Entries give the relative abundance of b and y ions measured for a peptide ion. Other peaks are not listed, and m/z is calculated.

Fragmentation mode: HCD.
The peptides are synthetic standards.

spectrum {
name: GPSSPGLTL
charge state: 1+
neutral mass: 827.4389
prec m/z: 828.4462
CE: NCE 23
#M/Z	Relative intensity	ion
329.1456	0.020	b4
426.1983	0.020	b5
483.2198	0.040	b6
500.3079	1.000	y5
587.3399	0.140	y6
596.3038	0.350	b7
674.3719	0.010	y7
697.3515	0.260	b8
771.4247	0.010	y8
}

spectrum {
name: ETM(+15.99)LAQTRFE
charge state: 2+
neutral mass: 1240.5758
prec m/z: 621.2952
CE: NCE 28
#M/Z	Relative intensity	ion
148.0604	0.060	y1
231.0975	0.060	b2
295.1288	0.150	y2
378.1329	0.220	b3
432.7323	0.020	y7++
451.2299	0.200	y3
491.2170	0.070	b4
506.2500	0.170	y8++
547.7686	0.030	b9++
552.2776	0.490	y4
556.7739	0.060	y9++
562.2542	0.060	b5
680.3362	0.820	y5
690.3127	0.010	b6
751.3734	1.000	y6
864.4574	0.480	y7
947.4615	0.070	b8
1011.4928	0.100	y8
}

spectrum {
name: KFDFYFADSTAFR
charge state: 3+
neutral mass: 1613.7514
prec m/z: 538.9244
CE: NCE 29
#M/Z	Relative intensity	ion
175.1190	0.100	y1
247.6397	0.050	y4++
276.1707	0.030	b2
291.1557	0.050	y5++
322.1874	0.220	y2
348.6692	0.010	y6++
351.1683	0.020	b5++
391.1976	0.090	b3
393.2245	0.600	y3
424.7025	0.060	b6++
457.7220	0.030	y8++
460.2211	0.030	b7++
494.2722	0.470	y4
517.7346	0.010	b8++
538.2660	0.330	b4
561.2505	0.010	b9++
581.3042	0.670	y5
696.3311	0.870	y6
701.3293	1.000	b5
767.3682	0.430	y7
848.3978	0.490	b6
914.4366	0.070	y8
919.4349	0.100	b7
1034.4618	0.090	b8
1121.4939	0.010	b9
}

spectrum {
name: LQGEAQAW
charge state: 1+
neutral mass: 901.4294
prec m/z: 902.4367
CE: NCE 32
#M/Z	Relative intensity	ion
205.0972	0.455	y1
242.1499	1.000	b2
276.1343	0.374	y2
299.1714	0.394	b3
404.1928	0.192	y3
428.2140	0.414	b4
475.2299	0.101	y4
499.2511	0.424	b5
627.3097	0.252	b6
698.3468	0.394	b7
}

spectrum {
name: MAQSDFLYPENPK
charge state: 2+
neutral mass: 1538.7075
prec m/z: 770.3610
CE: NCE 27
#M/Z	Relative intensity	ion
203.0849	0.090	b2
244.1656	0.130	y2
331.1435	0.150	b3
358.2085	0.090	y3
418.1755	0.040	b4
487.2511	0.020	y4
533.2025	0.070	b5
584.3038	1.000	y5
669.3223	0.040	y11++
680.2708	0.050	b6
747.3672	0.520	y6
793.3549	0.050	b7
860.4512	0.240	y7
956.4182	0.040	b8
1007.5197	0.220	y8
1122.5466	0.180	y9
1209.5786	0.350	y10
1337.6372	0.050	y11
1408.6743	0.020	y12
}

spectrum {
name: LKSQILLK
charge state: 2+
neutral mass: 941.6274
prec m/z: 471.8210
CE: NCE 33
#M/Z	Relative intensity	ion
147.1128	0.220	y1
242.1863	0.130	b2
260.1969	0.160	y2
329.2183	0.020	b3
373.2809	0.140	y3
415.2789	0.260	y7++
457.2769	0.050	b4
486.3650	0.080	y4
570.3610	0.110	b5
614.4236	0.060	y5
683.4450	0.130	b6
701.4556	1.000	y6
796.5291	0.020	b7
829.5505	0.180	y7
}

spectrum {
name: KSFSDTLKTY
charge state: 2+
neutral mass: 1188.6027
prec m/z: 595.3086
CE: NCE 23
#M/Z	Relative intensity	ion
182.0812	0.120	y1
216.1343	0.060	b2
283.1288	0.700	y2
411.2238	0.140	y3
454.2478	0.070	b8++
504.7717	0.750	b9++
565.2617	0.130	b5
625.3555	0.090	y5
740.3825	0.060	y6
779.3934	0.470	b7
827.4146	0.080	y7
907.4883	1.000	b8
974.4829	0.200	y8
1008.5360	0.040	b9
1061.5150	0.630	y9
}

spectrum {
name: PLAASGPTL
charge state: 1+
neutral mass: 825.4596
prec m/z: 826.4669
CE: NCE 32
#M/Z	Relative intensity	ion
211.1441	0.480	b2
233.1496	0.070	y2
282.1812	1.000	b3
330.2024	0.620	y3
353.2183	0.660	b4
387.2238	0.270	y4
440.2504	0.350	b5
474.2558	0.280	y5
497.2718	0.250	b6
545.2930	0.200	y6
594.3246	0.040	b7
616.3301	0.120	y7
695.3723	0.130	b8
729.4141	0.040	y8
}

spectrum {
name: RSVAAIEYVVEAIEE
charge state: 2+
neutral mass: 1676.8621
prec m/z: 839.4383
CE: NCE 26
#M/Z	Relative intensity	ion
148.0604	0.020	y1
277.1030	0.170	y2
343.2088	0.010	b3
390.1871	0.090	y3
414.2459	0.020	b4
445.7402	0.070	b8++
461.2242	0.040	y4
485.2831	0.030	b5
495.2744	0.330	b9++
544.8086	0.490	b10++
590.2668	0.050	y5
598.3671	0.100	b6
609.3299	1.000	b11++
644.8484	0.740	b12++
689.3352	0.050	y6
701.3904	0.100	b13++
727.4097	0.080	b7
765.9117	0.040	b14++
788.4036	0.010	y7
890.4730	0.100	b8
989.5414	0.270	b9
1088.6099	0.210	b10
1217.6525	0.150	b11
1288.6896	0.300	b12
1401.7737	0.190	b13
}

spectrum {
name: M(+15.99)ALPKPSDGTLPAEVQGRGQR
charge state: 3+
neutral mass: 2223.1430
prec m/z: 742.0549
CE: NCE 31
#M/Z	Relative intensity	ion
175.1190	0.020	y1
219.0798	0.120	b2
332.1638	0.180	b3
400.7279	0.020	y7++
549.2941	0.020	y10++
684.8707	0.210	y13++
741.3964	0.240	b7
742.3842	1.000	y14++
785.9003	0.020	y15++
826.4216	0.020	b16++
834.4266	0.560	y16++
898.4741	0.030	y17++
947.0005	0.580	y18++
1003.5425	0.020	y19++
1097.5811	0.010	y10
}